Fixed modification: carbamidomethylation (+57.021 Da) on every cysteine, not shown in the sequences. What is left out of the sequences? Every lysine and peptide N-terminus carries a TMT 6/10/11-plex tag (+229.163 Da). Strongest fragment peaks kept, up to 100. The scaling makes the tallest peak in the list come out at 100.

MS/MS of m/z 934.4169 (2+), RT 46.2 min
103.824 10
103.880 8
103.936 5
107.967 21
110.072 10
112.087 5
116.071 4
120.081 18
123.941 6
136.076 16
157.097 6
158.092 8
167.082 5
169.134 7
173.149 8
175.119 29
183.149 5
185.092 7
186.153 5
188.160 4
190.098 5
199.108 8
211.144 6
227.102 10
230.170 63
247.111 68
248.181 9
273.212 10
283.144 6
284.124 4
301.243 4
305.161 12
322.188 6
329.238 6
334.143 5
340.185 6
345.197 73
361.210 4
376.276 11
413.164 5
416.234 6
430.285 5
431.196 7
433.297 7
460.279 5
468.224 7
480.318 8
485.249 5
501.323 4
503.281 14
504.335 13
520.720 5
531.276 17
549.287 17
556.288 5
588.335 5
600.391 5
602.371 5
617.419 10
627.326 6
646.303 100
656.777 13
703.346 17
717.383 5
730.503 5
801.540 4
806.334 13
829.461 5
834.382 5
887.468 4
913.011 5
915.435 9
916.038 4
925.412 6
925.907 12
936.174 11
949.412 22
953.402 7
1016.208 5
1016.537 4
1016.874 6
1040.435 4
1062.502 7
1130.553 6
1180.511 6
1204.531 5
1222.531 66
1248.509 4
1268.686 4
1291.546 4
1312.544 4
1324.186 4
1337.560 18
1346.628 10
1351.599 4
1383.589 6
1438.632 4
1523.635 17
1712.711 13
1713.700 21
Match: DWN(deam)CFSSNAAYFR - very strong
PTMs: deamidation on N3
Molecular formula: C81[13C]4H115N20[15N]O25S
Precursor mass error: -0.3 ppm
Matched intensity: 49%
Cleavages seen: 11 of 12
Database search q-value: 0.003
Source protein: Cryptocyanin (A0A0A6ZD98)
Residues: 119-131
Residues the ladder does not order: S7-N8
Labelled peaks: 175.12 -> y1 +R; 322.19 -> y2 +F; 485.25 -> y3 +Y; 556.29 -> y4 +A; 627.33 -> y5 +A; 915.44 -> y8 +SSN; 1062.50 -> y9 +F; 1222.53 -> y10 +C; 1337.56 -> y11 +N(deam); 1523.64 -> y12 +W; 345.20 -> b1 +D; 531.28 -> b2 +W; 646.30 -> b3 +N(deam); 806.33 -> b4 +C; 953.40 -> b5 +F; 1040.44 -> b6 +S; 1312.54 -> b9 +SNA; 1383.59 -> b10 +A; 158.09 -> y1-NH3; 305.16 -> y2-NH3; 468.22 -> y3-NH3; 1204.53 -> y10-H2O; 503.28 -> a2; 925.41 -> p-H2O 2+; 925.91 -> p-NH3 2+; 112.09 -> R-NH3 immonium; 120.08 -> F immonium; 136.08 -> Y immonium; 230.17 -> tag ion

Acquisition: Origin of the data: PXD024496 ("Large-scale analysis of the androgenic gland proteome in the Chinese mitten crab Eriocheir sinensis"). Derived from Eriocheir sinensis. enzyme=trypsin. Mass spectrometer Q Exactive HF, fragmentation HCD.